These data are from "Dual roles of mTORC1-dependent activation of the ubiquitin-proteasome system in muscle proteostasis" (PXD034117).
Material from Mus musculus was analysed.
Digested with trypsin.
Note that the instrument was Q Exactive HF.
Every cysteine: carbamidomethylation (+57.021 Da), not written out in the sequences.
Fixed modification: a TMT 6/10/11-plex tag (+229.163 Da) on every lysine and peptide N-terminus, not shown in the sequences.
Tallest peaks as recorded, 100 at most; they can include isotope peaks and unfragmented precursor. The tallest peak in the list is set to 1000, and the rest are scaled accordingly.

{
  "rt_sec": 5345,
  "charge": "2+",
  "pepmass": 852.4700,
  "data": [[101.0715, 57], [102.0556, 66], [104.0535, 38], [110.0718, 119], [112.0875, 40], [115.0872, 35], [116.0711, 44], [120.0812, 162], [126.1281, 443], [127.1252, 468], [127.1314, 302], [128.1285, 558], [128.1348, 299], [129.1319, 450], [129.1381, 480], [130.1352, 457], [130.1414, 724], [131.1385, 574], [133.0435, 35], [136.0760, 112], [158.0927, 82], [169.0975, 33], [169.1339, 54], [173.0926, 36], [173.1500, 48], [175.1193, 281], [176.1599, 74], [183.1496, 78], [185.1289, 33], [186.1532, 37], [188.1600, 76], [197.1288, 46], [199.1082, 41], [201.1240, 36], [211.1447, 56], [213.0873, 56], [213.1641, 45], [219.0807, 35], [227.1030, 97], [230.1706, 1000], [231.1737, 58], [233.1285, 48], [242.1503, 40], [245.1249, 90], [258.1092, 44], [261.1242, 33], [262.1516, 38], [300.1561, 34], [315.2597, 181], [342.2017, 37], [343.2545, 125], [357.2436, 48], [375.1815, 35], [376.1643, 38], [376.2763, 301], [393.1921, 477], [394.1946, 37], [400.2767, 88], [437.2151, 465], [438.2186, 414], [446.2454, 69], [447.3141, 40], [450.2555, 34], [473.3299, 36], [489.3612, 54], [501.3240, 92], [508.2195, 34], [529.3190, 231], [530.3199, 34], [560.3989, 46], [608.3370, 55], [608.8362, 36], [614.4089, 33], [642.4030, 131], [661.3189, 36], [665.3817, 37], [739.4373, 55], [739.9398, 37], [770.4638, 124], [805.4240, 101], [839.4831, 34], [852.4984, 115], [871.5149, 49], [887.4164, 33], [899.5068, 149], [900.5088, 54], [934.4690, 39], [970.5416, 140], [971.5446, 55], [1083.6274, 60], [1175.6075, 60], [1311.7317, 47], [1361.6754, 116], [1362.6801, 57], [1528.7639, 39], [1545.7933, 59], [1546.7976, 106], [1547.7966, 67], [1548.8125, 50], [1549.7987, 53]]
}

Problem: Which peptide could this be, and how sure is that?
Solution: IGELQEALLDMSR (0.99)

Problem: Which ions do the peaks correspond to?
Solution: y1 = 175.1193; y2 = 262.1516; y3 = 393.1921; y4 = 508.2195; y7 = 805.4240; y8 = 934.4690; y10 = 1175.6075; y12 = 1361.6754; b1 = 343.2545; b2 = 400.2767; b3 = 529.3190; b4 = 642.4030; b5 = 770.4638; b6 = 899.5068; b7 = 970.5416; b8 = 1083.6274; b10 = 1311.7317; y1-NH3 = 158.0927; y2-NH3 = 245.1249; y3-H2O = 375.1815; y3-NH3 = 376.1643; a1 = 315.2597; a3 = 501.3240; a4 = 614.4089; a6 = 871.5149; int. GEL = 300.1561; int. LLD = 342.2017; Imm-Q = 101.0715; Imm-E = 102.0556; Imm-M = 104.0535; Imm-R-NH3 = 112.0875; cleaved tag = 230.1706; reporter ion = 126.1281; reporter ion = 127.1252; reporter ion = 127.1314; reporter ion = 128.1285; reporter ion = 128.1348; reporter ion = 129.1319; reporter ion = 129.1381; reporter ion = 130.1352; reporter ion = 130.1414; reporter ion = 131.1385; cleaved tag M+1 = 231.1737; y3 M+1 = 394.1946; b3 M+1 = 530.3199; b6 M+1 = 900.5088; b7 M+1 = 971.5446; y12 M+1 = 1362.6801

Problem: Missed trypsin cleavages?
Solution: Count: 0.

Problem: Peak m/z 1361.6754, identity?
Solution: m/z 1361.6754: y12, the last 12 residues (GELQEALLDMSR), charge 1+.

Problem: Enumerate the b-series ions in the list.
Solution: b1, b2, b3, b4, b5, b6, b7, b8 and b10.

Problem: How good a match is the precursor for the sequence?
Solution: Theoretical m/z 852.4636; mass error +7.5 ppm.